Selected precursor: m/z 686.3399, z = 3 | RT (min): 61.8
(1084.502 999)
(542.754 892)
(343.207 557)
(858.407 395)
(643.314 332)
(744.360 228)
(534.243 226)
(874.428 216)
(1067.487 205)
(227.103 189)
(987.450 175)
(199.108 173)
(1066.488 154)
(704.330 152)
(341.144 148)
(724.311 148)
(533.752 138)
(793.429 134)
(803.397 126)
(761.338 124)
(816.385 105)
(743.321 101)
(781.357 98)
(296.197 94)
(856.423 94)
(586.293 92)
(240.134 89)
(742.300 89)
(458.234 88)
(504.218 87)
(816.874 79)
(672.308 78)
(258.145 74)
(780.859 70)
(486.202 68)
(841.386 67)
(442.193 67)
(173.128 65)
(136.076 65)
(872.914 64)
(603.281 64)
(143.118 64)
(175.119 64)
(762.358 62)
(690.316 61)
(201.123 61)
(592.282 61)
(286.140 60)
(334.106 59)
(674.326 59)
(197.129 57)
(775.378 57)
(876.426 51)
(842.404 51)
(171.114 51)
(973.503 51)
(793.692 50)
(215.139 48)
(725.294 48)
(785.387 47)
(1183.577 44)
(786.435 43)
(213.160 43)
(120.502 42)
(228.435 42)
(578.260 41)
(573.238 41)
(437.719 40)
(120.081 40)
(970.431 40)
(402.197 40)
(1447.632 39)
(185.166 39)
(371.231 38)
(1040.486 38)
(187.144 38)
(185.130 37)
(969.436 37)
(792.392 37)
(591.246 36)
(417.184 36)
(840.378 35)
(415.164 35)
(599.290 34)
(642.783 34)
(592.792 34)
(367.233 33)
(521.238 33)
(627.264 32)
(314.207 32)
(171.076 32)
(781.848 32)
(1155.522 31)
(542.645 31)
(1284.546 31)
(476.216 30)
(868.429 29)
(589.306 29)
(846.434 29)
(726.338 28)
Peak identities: y1 175.12, y3 343.21, y4 458.23, y5 586.29, y6 643.31, y7 744.36, y8 858.41, y9 987.45, y10 1084.50, y10^2+ 542.75, y11 1183.58, y11^2+ 592.28, b2 201.12, b3 258.15, b4 371.23, b6 589.31, b7 704.33, b8 803.40, b9 874.43, b10 973.50, y8-NH3 841.39, y9-H2O 969.44, y9-NH3 970.43, y10-H2O 1066.49, y10-NH3 1067.49, y10-H2O^2+ 533.75, y10-NH3^2+ 534.24, y14-NH3^2+ 726.34, b3-H2O 240.13, b8-H2O 785.39, b9-H2O 856.42, a2 173.13, a9 846.43, int GI-CO 143.12, int GI 171.11, int VP 197.13, int PE-CO 199.11, int PE 227.10, int DVA 286.14, int SMD 334.11, int PEN 341.14, int VAVP 367.23, int PENT 442.19
Best hit: LSGISMDVAVPENTGQDPAR
Match probability: 99%
Other candidates: none in contention
Formula: C85H141N25O32S
Mass error: +4.1 ppm
Matched intensity: 69%
Protein match: Heparan sulfate proteoglycan 2 (Hspg2, F1LTJ5)
Location: 1118-1137
Observed mass: 2055.998 Da

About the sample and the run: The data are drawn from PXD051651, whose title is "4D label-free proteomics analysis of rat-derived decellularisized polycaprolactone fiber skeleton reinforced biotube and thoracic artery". Sample origin: Rattus norvegicus. Conditions of this sample: material: decellularized polycaprolactone fiber reinforced biotube. The digestion used trypsin. Tandem mass spectra were obtained on Orbitrap Fusion by means of HCD fragmentation.